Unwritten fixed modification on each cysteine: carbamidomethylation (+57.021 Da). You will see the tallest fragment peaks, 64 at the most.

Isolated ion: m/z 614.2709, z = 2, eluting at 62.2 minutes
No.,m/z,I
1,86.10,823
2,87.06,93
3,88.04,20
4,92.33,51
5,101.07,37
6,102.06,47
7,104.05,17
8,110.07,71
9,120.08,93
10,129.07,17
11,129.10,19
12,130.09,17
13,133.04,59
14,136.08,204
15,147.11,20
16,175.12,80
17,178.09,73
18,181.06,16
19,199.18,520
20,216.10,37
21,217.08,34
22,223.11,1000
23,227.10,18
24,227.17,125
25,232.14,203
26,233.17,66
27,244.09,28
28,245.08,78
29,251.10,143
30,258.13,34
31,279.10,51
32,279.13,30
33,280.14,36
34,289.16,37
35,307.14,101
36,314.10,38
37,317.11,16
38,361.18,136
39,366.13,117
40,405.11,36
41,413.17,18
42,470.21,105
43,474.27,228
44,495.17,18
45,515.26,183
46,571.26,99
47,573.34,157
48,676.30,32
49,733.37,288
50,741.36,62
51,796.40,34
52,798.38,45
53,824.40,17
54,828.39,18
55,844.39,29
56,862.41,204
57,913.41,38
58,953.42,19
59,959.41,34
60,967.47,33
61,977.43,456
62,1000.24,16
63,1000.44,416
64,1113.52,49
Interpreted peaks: 175.12 (y1 +R), 232.14 (y2 +G), 361.18 (y3 +E), 474.27 (y4 +L), 573.34 (y5 +V), 733.37 (y6 +C), 862.41 (y7 +E), 977.43 (y8 +D), 251.10 (b2 +SY), 366.13 (b3 +D), 495.17 (b4 +E), 844.39 (y7-H2O), 223.11 (a2), 217.08 (internal DE-CO), 245.08 (internal DE), 279.10 (internal YD), 405.11 (internal DEC), 86.10 (imm L/I), 88.04 (imm D), 102.06 (imm E), 133.04 (imm C(cam)), 136.08 (imm Y)
Proposed peptides:
1. SYDECVLEGR (99%)
Calculated mass: 1226.5238 Da; Matched intensity: 61%; Backbone bonds with an ion: 8 of 9; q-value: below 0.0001; Taxon: Mus musculus; Precursor neutral mass: 1226.527 Da
Likely co-fragmented peptide: IISDNLTYCK/2 at m/z 613.81, with 147.11 (y1), 227.17 (b2), 307.14 (y2), 470.21 (y3), 571.26 (y4), 798.38 (y6), 913.41 (y7), 1000.44 (y8), 1113.52 (y9)

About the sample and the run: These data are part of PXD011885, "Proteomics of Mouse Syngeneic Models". The sample was prepared from Mus musculus. Sample details: strain: 4T1; tumor type: breast cancer; extract: membrane-enriched fraction. Digested with trypsin. The spectra come from Q Exactive, and fragmentation was by HCD.